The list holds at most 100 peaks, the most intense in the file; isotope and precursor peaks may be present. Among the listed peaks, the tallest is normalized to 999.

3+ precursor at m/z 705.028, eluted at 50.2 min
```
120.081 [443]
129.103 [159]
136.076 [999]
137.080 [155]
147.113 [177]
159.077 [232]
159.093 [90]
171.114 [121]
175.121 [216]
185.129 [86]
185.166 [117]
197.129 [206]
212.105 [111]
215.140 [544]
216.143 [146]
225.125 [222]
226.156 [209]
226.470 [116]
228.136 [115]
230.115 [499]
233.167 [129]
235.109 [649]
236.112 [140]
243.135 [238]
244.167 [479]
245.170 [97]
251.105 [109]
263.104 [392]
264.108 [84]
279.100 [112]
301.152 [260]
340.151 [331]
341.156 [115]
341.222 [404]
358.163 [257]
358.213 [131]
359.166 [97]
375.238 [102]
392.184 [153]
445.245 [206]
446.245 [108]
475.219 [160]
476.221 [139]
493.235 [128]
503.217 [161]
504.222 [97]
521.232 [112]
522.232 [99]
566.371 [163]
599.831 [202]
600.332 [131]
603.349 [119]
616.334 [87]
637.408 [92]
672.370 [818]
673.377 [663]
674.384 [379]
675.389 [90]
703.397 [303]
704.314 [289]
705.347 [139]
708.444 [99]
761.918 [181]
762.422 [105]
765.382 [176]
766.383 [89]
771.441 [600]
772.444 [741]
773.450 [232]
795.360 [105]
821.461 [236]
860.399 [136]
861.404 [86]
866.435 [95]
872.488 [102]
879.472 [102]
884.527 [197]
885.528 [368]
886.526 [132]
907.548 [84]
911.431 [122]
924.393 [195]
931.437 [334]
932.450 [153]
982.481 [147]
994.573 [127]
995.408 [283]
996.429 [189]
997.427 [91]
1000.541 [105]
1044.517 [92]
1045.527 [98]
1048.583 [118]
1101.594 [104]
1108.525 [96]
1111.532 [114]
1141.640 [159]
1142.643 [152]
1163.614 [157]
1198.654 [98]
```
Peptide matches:
1. DFVDNPNGLFSAQAAPKPPK - 0.99
Modifications: none
Chemical formula: C96H145N25O29
Matched intensity: 22%
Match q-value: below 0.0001
Order not fixed by the main ion series: D1-F2, V3-N5, P6-L9, A12-Q13, P16-K17
Ion assignments: y1 147.113; y2 244.167; y3 341.222; y3++ 171.114; y5 566.371; y6 637.408; y7 708.444; y9 907.548; y10 994.573; y11 1141.640; y15++ 761.918; b2 263.104; y1-H2O 129.103; y2-H2O 226.156; a2 235.109; imm F 120.081; a2 isotope 236.112; y2 isotope 245.170; b2 isotope 264.108; y15++ isotope 762.422; y11 isotope 1142.643

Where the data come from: Digest: trypsin. Fragmentation: HCD.